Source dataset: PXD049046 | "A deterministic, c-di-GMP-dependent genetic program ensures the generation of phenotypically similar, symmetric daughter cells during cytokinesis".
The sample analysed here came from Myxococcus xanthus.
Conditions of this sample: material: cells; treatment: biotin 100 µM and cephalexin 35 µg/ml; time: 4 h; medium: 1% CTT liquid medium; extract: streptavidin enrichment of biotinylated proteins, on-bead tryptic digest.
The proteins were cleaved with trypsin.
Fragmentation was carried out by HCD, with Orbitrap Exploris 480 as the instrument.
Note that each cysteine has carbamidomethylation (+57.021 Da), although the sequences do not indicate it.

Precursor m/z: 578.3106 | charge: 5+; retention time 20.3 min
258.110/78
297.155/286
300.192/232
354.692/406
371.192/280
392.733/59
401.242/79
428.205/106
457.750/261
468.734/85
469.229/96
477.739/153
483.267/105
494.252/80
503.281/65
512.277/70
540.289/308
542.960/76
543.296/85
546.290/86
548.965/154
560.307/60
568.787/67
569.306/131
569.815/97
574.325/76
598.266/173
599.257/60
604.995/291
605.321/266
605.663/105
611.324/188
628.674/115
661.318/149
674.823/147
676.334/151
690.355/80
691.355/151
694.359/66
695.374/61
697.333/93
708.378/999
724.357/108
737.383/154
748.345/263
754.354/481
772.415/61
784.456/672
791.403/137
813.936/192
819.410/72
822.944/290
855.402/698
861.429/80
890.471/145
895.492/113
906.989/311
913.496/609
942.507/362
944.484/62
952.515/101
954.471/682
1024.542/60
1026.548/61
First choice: VHKDDVLGQLNRPATPAAPAQPAGPRPN
Probability: 90%
Mods: none; Molecular formula: C125H203N41O38; Monoisotopic mass: 2886.5213 Da; Precursor error: -1.6 ppm; Share of listed intensity explained: 36%; Backbone bonds with an ion: 9 of 27; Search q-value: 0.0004; Protein: Dihydrolipoyllysine-residue succinyltransferase component of 2-oxoglutarate dehydrogenase complex (sucB, Q1CZK2); Protein's organism: Myxococcus xanthus; Neutral mass: 2886.517 Da; Termini: one end was not made by the enzyme
Assignments: 708.378: y7+, 354.692: y7++, 942.507: b18++, 906.989: b17++, 540.289: y5+, 604.995: b17+++, 822.944: b15++, 297.155: internal PAQ, 813.936: b15-H2O++, 611.324: y6+, 548.965: b15+++, 691.355: y7-NH3+, 628.674: b18+++, 483.267: y4+, 494.252: y10-NH3++, 819.410: y8-NH3+, 772.415: b14++, 1026.548: b20++